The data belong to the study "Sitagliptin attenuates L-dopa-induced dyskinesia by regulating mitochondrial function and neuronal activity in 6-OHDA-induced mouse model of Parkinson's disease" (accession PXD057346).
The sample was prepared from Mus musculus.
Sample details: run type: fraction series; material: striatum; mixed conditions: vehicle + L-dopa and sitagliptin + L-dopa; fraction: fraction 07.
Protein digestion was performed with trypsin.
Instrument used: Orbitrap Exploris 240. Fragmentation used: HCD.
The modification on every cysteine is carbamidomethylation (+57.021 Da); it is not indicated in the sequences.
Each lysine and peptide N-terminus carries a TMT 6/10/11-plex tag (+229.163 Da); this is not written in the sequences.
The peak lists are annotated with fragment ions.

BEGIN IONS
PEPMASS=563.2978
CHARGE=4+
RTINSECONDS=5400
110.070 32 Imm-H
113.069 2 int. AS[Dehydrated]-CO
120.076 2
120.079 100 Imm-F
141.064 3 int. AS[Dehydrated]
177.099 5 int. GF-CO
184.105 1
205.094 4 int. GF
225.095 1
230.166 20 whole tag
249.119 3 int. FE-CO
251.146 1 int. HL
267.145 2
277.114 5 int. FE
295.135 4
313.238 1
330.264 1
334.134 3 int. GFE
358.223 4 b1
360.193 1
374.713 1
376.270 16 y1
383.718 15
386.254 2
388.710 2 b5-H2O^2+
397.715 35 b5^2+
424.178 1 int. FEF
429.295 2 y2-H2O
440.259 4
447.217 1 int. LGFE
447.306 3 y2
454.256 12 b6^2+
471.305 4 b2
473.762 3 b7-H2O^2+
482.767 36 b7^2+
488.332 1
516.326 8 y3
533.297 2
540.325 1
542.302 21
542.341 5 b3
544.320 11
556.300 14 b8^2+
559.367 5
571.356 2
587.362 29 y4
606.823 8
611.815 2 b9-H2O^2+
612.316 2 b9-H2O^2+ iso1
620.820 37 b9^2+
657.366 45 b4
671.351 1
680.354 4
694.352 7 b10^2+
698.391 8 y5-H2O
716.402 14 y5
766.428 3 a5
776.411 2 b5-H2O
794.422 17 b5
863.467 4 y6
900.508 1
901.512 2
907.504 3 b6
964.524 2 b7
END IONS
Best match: QLADHLGFEFFEAS[Dehydrated]AK
How sure: strong, 90%
Alternatives: none
PTMs: dehydration on S14; Matched intensity: 84%; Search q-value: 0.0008; Source protein: Ras-related protein Rab-3A (Rab3a, P63011); Organism: Mus musculus; Precursor neutral mass: 2249.162 Da